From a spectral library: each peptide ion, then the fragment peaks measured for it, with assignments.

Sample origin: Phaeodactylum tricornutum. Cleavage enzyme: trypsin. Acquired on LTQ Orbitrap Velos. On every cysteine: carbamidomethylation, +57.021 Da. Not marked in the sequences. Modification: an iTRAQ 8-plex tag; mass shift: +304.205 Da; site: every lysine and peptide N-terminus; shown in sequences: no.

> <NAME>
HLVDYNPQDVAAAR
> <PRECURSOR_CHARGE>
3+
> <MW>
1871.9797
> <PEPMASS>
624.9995
110.071, 17% = imm(H);
136.076, 28% = imm(Y);
141.094, 7%;
143.102, 6%;
145.108, 7%;
147.109, 6%;
157.097, 10%;
158.082, 7%;
159.104, 6%;
160.088, 9%;
161.111, 14%;
162.094, 7%;
163.098, 9%;
175.119, 22% = y1;
201.184, 14%;
203.183, 6%;
207.641, 5%;
219.194, 15%;
221.194, 11%;
221.638, 43% = b1²⁺;
223.202, 7%;
226.119, 12% = internal PQ;
264.183, 7%;
278.180, 44% = b2²⁺;
305.210, 16% = cleaved tag;
313.717, 10%;
317.192, 5% = y3;
323.220, 9%;
327.715, 15% = b3²⁺;
341.146, 13% = internal PQD;
384.726, 8%;
385.228, 100% = b4²⁺;
388.230, 22% = y4;
405.709, 10% = y8-NH3²⁺;
414.223, 45% = y8²⁺;
442.269, 69% = b1;
451.313, 21%;
452.761, 15%;
454.219, 10%;
458.293, 5%;
466.759, 9% = b5²⁺;
487.299, 33% = y5;
501.271, 11%;
509.782, 5%;
523.781, 18% = b6²⁺;
527.362, 7% = a2;
555.354, 23% = b2;
602.326, 56% = y6;
602.973, 8%;
603.319, 13%;
607.344, 6%;
654.421, 15% = b3;
713.357, 11% = y7-NH3;
730.385, 30% = y7;
769.448, 32% = b4;
810.413, 5% = y8-NH3;
827.437, 100% = y8;
932.512, 14% = b5;
941.481, 12% = y9;
943.520, 6%;
952.452, 11%;
1046.556, 32% = b6;
1104.531, 6% = y10;
1219.575, 13% = y11
Match confidence: 99%

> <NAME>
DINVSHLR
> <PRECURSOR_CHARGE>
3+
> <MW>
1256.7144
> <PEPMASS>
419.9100
110.071, 5% = imm(H);
141.094, 2%;
153.108, 13%;
157.097, 2%;
158.081, 3%;
163.098, 2%;
163.111, 2%;
175.119, 8% = y1;
186.124, 3% = internal NV-CO;
210.623, 2%;
213.135, 8% = y3²⁺;
214.119, 2% = internal NV;
219.194, 2%;
221.194, 2%;
228.134, 8% = internal IN;
244.161, 2%;
256.651, 16% = y4²⁺;
267.164, 4%;
288.203, 9% = y2;
297.180, 2% = y5-H2O²⁺;
305.209, 5%;
306.185, 14% = y5²⁺;
322.236, 2%;
324.186, 10%;
343.161, 2%;
346.181, 2%;
351.209, 2%;
354.693, 2% = y6-NH3²⁺;
363.206, 14% = y6²⁺;
373.720, 4%;
376.246, 6%;
398.927, 3%;
408.233, 7% = y3-NH3;
408.723, 3%;
411.236, 6% = y7-NH3²⁺;
413.908, 10% = p-H2O³⁺;
414.237, 65% = p-NH3³⁺;
425.262, 28% = y3;
451.315, 8%;
467.313, 2%;
475.316, 2%;
477.258, 3% = b6-NH3²⁺;
485.763, 3% = b6²⁺;
494.285, 2% = y4-H2O;
505.327, 3% = a2;
512.294, 100% = y4;
522.277, 4%;
532.336, 3%;
533.321, 42% = b2;
580.398, 3%;
600.349, 2%;
611.363, 36% = y5;
611.848, 3%;
619.369, 2% = a3;
621.348, 7%;
646.357, 2%;
647.364, 75% = b3;
708.379, 3% = y6-NH3;
725.405, 23% = y6;
736.375, 14%;
746.432, 7% = b4;
761.906, 2%;
816.448, 2% = b5-NH3;
833.464, 3% = b5
Match confidence: 99%

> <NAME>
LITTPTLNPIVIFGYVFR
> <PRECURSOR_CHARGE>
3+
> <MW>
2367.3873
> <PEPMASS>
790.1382
136.076, 5% = imm(Y);
157.097, 27%;
171.113, 8% = internal TP-CO;
175.119, 10% = y1;
181.097, 9% = internal TP-H2O;
183.149, 47% = internal PI-CO;
185.165, 6% = internal IV-CO;
197.060, 4%;
199.108, 11% = internal TP;
211.144, 28% = internal PI;
213.160, 6% = internal IV;
224.079, 5%;
228.135, 7% = internal LN;
291.134, 6%;
294.181, 6%;
305.161, 7% = y2-NH3;
305.210, 6% = cleaved tag;
307.711, 5%;
308.161, 4%;
310.213, 20% = internal PIV;
322.187, 5% = y2;
325.187, 7% = internal LNP;
358.235, 14%;
368.161, 5% = internal FGY;
384.146, 22%;
402.157, 22%;
418.294, 43% = b1;
423.297, 4% = internal PIVI;
426.235, 26% = internal PTLN;
457.286, 9%;
466.291, 5%;
513.828, 15%;
531.378, 39% = b2;
579.856, 8%;
584.321, 7% = y4;
614.416, 12% = b3-H2O;
628.383, 12%;
632.425, 23% = b3;
641.341, 40% = y5;
662.410, 6%;
671.435, 5%;
689.445, 7%;
697.453, 6%;
705.477, 4% = a4;
715.463, 26% = b4-H2O;
733.473, 70% = b4;
788.409, 61% = y6;
887.548, 4%;
901.494, 66% = y7;
903.478, 6%;
913.563, 28% = b6-H2O;
931.574, 39% = b6;
1000.561, 100% = y8;
1016.664, 4% = a7;
1026.653, 5% = b7-H2O;
1044.657, 23% = b7;
1113.649, 18% = y9;
1130.709, 5% = a8;
1141.678, 4% = b8-NH3;
1158.701, 65% = b8;
1210.700, 63% = y10;
1279.723, 4%;
1324.742, 14% = y11;
1335.710, 11%
Match confidence: 99%